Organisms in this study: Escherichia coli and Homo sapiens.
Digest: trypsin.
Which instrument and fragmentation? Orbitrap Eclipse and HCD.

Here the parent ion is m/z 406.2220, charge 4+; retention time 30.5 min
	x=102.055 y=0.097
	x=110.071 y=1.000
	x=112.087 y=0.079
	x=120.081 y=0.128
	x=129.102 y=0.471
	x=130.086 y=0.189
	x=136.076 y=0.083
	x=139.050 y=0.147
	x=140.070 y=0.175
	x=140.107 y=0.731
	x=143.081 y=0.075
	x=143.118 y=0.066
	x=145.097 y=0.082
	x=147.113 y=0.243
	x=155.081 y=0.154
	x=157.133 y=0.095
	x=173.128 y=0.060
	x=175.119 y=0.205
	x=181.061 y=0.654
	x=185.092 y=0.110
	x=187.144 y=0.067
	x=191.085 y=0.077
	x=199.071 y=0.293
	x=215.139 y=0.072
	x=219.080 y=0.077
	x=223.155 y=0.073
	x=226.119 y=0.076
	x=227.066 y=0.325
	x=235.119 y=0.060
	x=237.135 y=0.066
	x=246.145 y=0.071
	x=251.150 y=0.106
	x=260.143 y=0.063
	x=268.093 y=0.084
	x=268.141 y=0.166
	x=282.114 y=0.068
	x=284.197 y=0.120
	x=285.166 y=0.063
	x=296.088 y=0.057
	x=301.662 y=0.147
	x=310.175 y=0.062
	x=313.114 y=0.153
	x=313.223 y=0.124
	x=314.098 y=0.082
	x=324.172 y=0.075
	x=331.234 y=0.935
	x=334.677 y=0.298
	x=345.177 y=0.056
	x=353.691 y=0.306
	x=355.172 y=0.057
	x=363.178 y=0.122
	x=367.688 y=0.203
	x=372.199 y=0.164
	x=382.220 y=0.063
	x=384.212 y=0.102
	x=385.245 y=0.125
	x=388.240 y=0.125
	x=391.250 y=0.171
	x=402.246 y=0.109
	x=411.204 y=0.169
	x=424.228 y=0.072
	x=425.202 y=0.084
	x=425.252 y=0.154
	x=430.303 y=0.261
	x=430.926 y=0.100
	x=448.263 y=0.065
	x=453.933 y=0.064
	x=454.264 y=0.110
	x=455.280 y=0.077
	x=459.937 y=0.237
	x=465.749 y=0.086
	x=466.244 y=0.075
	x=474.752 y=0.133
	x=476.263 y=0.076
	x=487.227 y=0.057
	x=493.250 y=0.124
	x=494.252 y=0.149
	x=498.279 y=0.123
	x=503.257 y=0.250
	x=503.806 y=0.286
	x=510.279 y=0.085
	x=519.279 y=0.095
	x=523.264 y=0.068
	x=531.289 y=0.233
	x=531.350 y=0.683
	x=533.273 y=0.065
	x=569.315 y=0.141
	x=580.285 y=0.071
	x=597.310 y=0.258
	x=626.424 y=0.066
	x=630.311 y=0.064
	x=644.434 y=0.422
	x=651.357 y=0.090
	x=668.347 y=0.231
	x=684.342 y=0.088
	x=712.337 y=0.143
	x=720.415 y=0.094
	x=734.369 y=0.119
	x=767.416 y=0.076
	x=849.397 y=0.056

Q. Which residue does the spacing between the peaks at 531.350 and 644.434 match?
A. gap=113.084; residue=leucine or isoleucine (L/I); residue mass=113.084

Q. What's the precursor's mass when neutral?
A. With 1.00728 as the proton mass, (m/z − 1.00728) × 4 = 1620.859 Da.

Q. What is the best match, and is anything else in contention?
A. EDSQRPGAHLTVK(prop)K (0.90)

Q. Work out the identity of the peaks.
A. 147.11 is y(1) +K, 331.23 is y(2) +K(prop), 430.30 is y(3) +V, 531.35 is y(4) +T, 644.43 is y(5) +L, 391.25 is y(6)²⁺ +H, 455.28 is y(8)²⁺ +GA, 503.81 is y(9)²⁺ +P, 388.24 is y(10)³⁺ +R, 430.93 is y(11)³⁺ +Q, 459.94 is y(12)³⁺ +S, 498.28 is y(13)³⁺ +D, 129.10 is y(1)-H2O, 130.09 is y(1)-NH3, 313.22 is y(2)-H2O, 626.42 is y(5)-H2O, 227.07 is b(2)-H2O, 314.10 is b(3)-H2O, 102.06 is a(1), 226.12 is int. PGA, 363.18 is int. PGAH, 372.20 is int. SQR, 382.22 is int. QRP, 385.25 is int. TVK(prop), 476.26 is int. PGAHL, 487.23 is int. DSQR, 110.07 is imm(H), 112.09 is imm(R-NH3)

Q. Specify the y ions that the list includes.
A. y1, y2, y3, y4, y5, y6, y8, y9, y10, y11, y12 and y13.

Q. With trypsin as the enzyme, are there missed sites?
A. No missed sites.

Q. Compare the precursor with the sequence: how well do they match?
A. Error in ppm: +0.3 (calculated m/z 406.2219).